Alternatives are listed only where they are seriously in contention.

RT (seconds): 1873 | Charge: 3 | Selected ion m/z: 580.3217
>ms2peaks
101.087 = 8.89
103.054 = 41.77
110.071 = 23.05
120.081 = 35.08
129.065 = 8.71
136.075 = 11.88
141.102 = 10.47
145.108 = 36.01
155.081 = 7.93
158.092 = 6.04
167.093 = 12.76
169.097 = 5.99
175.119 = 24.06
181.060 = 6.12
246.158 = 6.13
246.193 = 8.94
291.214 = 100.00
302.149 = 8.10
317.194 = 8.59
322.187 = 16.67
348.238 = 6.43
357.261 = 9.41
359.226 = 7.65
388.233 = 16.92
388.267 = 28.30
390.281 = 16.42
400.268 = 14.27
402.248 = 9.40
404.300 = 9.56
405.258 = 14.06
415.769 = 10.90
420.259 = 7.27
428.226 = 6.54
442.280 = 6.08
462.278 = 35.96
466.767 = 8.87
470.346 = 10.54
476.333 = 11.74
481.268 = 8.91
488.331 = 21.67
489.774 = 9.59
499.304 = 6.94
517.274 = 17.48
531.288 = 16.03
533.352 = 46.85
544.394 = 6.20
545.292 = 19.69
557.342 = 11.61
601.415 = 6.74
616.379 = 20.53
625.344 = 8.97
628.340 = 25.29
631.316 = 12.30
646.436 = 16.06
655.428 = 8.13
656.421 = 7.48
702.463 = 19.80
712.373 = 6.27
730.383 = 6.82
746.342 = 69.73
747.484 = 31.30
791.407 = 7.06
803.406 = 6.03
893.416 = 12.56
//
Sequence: [iTRAQ4plex]-TAAENDFVTLK[Glutaryl]K[iTRAQ4plex] (confidence 90%)
Modifications: an iTRAQ 4-plex tag on the N-terminus, glutarylation on K11 and an iTRAQ 4-plex tag on K12; Theoretical neutral mass: 1737.9393 Da; Precursor error: +2.3 ppm; Matched intensity: 35%; Backbone bonds with an ion: 10 of 11; From protein: Keratin, type II cytoskeletal 2 epidermal (KRT2, P35908); Position in protein: 276-287; Species: Homo sapiens; Observed mass: 1737.943 Da; Order not fixed by the main ion series: L10-K11
Fragment ions:
mz,ion
120.081,immonium F
145.108,intact tag
246.158,b1
291.214,y1
317.194,b2
388.233,b3
517.274,b4
631.316,b5
646.436,y3
746.342,b6
747.484,y4
893.416,b7

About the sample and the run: Organism(s): Homo sapiens. Conditions of this sample: material: brain vessel tissue; groups in itraq mix: control and three intracranial aneurysm subgroups (pooled). Digested with trypsin. MS2 spectra: HCD, acquired on LTQ Orbitrap.